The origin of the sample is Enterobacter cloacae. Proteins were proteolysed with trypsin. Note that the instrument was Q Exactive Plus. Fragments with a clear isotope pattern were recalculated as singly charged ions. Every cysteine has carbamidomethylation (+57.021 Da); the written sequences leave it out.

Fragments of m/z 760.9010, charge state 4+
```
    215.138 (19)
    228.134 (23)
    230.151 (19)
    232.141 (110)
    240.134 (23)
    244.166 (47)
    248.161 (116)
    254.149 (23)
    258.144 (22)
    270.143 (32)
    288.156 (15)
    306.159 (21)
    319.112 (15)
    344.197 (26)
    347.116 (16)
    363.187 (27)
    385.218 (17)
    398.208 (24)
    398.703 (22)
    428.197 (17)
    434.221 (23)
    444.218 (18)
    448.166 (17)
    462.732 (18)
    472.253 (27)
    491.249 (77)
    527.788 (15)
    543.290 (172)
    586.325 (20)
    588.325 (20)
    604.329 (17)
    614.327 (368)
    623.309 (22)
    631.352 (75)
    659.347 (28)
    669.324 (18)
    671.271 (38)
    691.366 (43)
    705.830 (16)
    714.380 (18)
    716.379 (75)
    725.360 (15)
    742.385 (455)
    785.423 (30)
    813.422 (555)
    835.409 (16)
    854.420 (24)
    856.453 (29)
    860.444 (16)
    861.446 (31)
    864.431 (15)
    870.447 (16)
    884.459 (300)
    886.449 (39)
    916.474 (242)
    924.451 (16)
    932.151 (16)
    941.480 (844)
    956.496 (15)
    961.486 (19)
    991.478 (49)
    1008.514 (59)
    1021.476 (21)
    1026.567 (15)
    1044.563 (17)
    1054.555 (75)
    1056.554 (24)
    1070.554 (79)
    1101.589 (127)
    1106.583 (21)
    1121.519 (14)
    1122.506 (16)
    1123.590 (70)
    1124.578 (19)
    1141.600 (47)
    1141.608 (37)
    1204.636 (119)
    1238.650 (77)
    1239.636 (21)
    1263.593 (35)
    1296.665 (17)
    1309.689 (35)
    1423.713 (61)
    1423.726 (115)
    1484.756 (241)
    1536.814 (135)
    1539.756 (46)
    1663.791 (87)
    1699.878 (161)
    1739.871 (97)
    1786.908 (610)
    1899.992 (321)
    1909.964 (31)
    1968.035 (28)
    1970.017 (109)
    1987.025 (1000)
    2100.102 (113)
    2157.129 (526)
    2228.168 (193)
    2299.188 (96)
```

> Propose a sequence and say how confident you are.
  RLDSAAQAAGISLSYINAHGKPQSIGADTK	firm, 99%

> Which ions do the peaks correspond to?
228.134 → IN internal
230.151 → y2-H2O
240.134 → GIS-H2O internal
248.161 → y2
258.144 → GIS internal
270.143 → SLS-H2O internal
288.156 → SLS internal
363.187 → y3
385.218 → b3
398.208 → b8-H2O++
398.703 → b8-NH3++
434.221 → y4
462.732 → b10-NH3++
472.253 → b4
491.249 → y5
527.788 → b11++
543.290 → b5
586.325 → y6-H2O
604.329 → y6
614.327 → b6
691.366 → y7
725.360 → b7-NH3
742.385 → b7
785.423 → a8
813.422 → b8
884.459 → b9
916.474 → y9
924.451 → b10-NH3
941.480 → b10
1026.567 → y10-H2O
1044.563 → y10
1054.555 → b11
1070.554 → y21-NH3++
1101.589 → y11
1123.590 → b12-H2O
1124.578 → b12-NH3
1141.600 → b12
1238.650 → y12
1309.689 → y13
1423.726 → y14
1536.814 → y15
1699.878 → y16
1786.908 → y17
1899.992 → y18
1987.025 → y19
2100.102 → y20
2157.129 → y21
2228.168 → y22
2299.188 → y23